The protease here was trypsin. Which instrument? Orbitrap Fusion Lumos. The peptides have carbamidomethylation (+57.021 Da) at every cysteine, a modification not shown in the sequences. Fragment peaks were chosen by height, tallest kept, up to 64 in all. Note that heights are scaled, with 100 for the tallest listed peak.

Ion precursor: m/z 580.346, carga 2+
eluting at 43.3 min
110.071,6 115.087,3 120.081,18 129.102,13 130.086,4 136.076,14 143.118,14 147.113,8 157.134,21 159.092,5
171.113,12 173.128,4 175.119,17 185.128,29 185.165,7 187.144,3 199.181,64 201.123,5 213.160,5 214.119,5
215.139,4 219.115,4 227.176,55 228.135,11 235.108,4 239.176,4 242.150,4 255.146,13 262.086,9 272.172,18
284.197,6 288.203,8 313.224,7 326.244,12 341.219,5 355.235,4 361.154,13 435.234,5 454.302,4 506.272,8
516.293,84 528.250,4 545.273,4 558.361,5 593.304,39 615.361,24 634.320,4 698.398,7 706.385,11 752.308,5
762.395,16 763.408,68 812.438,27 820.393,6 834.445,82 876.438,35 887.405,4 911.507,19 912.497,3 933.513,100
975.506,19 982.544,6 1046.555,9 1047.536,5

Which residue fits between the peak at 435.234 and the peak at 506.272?
They sit 71.038 apart, and that matches alanine (A) (residue mass 71.037).

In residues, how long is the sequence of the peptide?
Number of residues: 11.

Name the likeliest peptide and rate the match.
LIVAGISAYPR 99%

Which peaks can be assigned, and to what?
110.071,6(unknown) 115.087,3(unknown) 120.081,18(unknown) 129.102,13(unknown) 130.086,4(unknown) 136.076,14(immonium Y) 143.118,14(internal-VA-CO) 147.113,8(unknown) 157.134,21(unknown) 159.092,5(unknown)
171.113,12(internal-VA) 173.128,4(internal-IS-CO) 175.119,17(y1) 185.128,29(unknown) 185.165,7(internal-IV-CO) 187.144,3(unknown) 199.181,64(a2) 201.123,5(internal-IS) 213.160,5(internal-IV) 214.119,5(unknown)
215.139,4(unknown) 219.115,4(unknown) 227.176,55(b2) 228.135,11(internal-VAG) 235.108,4(internal-AY) 239.176,4(unknown) 242.150,4(internal-AGI) 255.146,13(y2-NH3) 262.086,9(unknown) 272.172,18(y2)
284.197,6(internal-IVA) 288.203,8(unknown) 313.224,7(unknown) 326.244,12(b3) 341.219,5(internal-IVAG) 355.235,4(unknown) 361.154,13(unknown) 435.234,5(y3) 454.302,4(b5) 506.272,8(y4)
516.293,84(unknown) 528.250,4(unknown) 545.273,4(unknown) 558.361,5(unknown) 593.304,39(y5) 615.361,24(unknown) 634.320,4(unknown) 698.398,7(unknown) 706.385,11(y6) 752.308,5(unknown)
762.395,16(unknown) 763.408,68(y7) 812.438,27(unknown) 820.393,6(unknown) 834.445,82(y8) 876.438,35(unknown) 887.405,4(unknown) 911.507,19(unknown) 912.497,3(unknown) 933.513,100(y9)
975.506,19(unknown) 982.544,6(unknown) 1046.555,9(unknown) 1047.536,5(unknown)

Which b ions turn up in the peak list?
b2, b3 and b5.

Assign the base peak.
m/z 933.513 represents y9, namely the last 9 residues (VAGISAYPR), charge 1+.